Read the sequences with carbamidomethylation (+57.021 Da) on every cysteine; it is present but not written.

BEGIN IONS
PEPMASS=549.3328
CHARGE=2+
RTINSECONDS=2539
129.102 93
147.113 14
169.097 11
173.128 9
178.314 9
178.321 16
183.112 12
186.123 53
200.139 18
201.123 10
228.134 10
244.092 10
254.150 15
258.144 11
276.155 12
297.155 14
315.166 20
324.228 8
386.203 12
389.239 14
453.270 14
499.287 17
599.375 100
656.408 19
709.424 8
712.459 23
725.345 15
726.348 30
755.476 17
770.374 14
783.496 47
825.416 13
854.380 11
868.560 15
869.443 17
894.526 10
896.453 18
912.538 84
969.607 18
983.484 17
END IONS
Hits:
1. GKEAIPLLEK (moderate)
2. GKEALPLLEK (very low)
These differ only by I and L, which have the same mass.
Neutral mass: 1096.651 Da
Fragment annotation under the best match:
y1-H2O	129.10
y1	147.11
b2-NH3	169.10
b2	186.12
y2-H2O	258.14
y2	276.16
b3-H2O	297.16
b3	315.17
int IPL	324.23
b4	386.20
y3	389.24
int PLLE	453.27
b5	499.29
y5	599.38
b7	709.42
y6	712.46
y7	783.50
y8-H2O	894.53
y8	912.54

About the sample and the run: Experimental condition: organism: Homo sapiens; method: Orbitrap Fusion Lumos, trypsin digest, EThcD. Proteins were subjected to digestion with trypsin. These are HCD spectra.